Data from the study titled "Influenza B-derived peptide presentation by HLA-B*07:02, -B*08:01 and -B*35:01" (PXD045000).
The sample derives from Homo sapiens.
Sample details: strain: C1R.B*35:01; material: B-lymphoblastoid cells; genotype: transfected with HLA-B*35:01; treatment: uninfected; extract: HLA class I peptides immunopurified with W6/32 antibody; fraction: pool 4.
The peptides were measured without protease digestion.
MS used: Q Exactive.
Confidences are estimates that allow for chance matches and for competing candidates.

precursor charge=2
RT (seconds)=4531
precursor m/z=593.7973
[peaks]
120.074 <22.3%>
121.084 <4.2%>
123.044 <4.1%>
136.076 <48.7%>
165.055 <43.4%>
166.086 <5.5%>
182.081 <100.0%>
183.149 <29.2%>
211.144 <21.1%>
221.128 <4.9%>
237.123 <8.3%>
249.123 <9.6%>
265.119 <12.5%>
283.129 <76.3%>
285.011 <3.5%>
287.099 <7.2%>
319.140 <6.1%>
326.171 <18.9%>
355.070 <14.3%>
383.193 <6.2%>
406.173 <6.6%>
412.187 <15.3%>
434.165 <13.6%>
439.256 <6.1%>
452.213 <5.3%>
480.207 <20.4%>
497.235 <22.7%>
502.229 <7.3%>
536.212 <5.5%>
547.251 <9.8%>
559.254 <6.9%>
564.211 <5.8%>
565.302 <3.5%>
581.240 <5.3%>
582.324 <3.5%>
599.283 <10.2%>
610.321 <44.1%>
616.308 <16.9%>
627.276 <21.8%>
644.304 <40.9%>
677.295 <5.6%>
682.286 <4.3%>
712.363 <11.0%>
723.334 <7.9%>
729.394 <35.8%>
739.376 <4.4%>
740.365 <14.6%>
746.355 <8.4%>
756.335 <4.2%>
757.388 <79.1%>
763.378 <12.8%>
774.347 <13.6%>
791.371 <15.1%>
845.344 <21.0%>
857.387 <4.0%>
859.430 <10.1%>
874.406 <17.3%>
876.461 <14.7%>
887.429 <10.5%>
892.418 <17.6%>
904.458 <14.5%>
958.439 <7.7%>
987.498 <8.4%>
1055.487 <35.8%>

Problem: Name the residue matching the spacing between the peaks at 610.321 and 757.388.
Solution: Difference 147.067, in line with phenylalanine (F) (residue mass 147.068).

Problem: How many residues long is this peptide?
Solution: Number of residues: 10.

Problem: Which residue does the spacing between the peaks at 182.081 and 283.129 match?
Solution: Here the gap is 101.048, a match for threonine (T) with its residue mass of 101.048.

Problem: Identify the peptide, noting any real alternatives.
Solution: IPIDGNFFTY
Match confidence: almost certain

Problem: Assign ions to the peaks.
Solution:
imm(Y): 136.08
y1: 182.08
a2: 183.15
b2: 211.14
internal-FT-CO: 221.13
internal-FT: 249.12
y2-H2O: 265.12
y2: 283.13
internal-DGN: 287.10
internal-GNF: 319.14
internal-PID: 326.17
internal-PIDG: 383.19
y3-H2O: 412.19
internal-DGNF: 434.17
b4: 439.26
internal-PIDGN: 497.24
y4-H2O: 559.25
a6: 582.32
b6: 610.32
internal-PIDGNF: 644.30
a7: 729.39
b7-H2O: 739.38
b7-NH3: 740.37
b7: 757.39
y7-H2O: 845.34
a8: 876.46
b8-NH3: 887.43
b8: 904.46
y8-H2O: 958.44
b9-H2O: 987.50
y9-H2O: 1055.49

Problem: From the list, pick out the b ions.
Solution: b2, b4, b6, b7 and b8.

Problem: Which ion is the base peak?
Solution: m/z 182.081, ion y1, the last residue (Y), charge 1+.